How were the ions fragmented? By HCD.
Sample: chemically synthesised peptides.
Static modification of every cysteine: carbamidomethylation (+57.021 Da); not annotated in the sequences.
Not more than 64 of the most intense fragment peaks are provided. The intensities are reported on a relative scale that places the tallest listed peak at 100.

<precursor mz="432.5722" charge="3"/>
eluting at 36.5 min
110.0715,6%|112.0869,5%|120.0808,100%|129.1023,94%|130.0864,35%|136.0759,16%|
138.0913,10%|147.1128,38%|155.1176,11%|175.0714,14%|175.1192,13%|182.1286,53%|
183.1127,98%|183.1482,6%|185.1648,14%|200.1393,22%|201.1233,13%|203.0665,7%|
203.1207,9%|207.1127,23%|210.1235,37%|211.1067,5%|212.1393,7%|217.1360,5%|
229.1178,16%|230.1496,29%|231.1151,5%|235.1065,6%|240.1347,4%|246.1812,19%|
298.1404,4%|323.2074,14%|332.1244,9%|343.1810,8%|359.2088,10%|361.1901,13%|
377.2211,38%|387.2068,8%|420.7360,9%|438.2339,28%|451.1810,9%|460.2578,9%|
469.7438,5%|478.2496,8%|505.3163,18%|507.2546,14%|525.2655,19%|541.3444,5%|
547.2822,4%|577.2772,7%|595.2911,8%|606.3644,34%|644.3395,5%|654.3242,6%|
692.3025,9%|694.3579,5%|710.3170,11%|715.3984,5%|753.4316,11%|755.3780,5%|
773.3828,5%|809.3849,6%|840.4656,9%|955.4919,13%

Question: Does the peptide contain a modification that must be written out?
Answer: No, none to report.

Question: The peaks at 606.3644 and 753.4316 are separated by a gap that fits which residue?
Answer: The difference is 147.0672, which corresponds to phenylalanine (F), residue mass 147.0684.

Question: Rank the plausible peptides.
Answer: QVIDSFTKMVK (very strong, 99%)

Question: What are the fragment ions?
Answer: y1 = 147.1128; y2 = 246.1812; y3 = 377.2211; y4 = 505.3163; y5 = 606.3644; y6 = 753.4316; y7 = 840.4656; y7^2 = 420.7360; y8 = 955.4919; y8^2 = 478.2496; y1-H2O = 129.1023; y1-NH3 = 130.0864; y3-H2O = 359.2088; b2-H2O = 210.1235; b2-NH3 = 211.1067; b3-H2O = 323.2074; b4-H2O = 438.2339; b5-H2O = 525.2655; b7-H2O = 773.3828; a2 = 200.1393; int DS-CO = 175.0714; int ID-CO = 201.1233; int DS = 203.0665; int MV-CO = 203.1207; int SF-CO = 207.1127; int TK-H2O = 212.1393; int ID = 229.1178; int TK = 230.1496; int MV = 231.1151; int SF = 235.1065; int TKM-H2O = 343.1810; int TKM = 361.1901; int DSFT = 451.1810; int TKMV = 460.2578; F immonium = 120.0808

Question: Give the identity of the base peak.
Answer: mz=120.0808; ion=F immonium; description=the immonium ion of phenylalanine

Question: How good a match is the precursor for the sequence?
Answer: Using the theoretical m/z of 432.5724, one obtains an error of -0.6 ppm.

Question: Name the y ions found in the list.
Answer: y1, y2, y3, y4, y5, y6, y7 and y8.

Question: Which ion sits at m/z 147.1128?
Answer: The peak at m/z 147.1128 is y1: the last residue (K), charge 1+.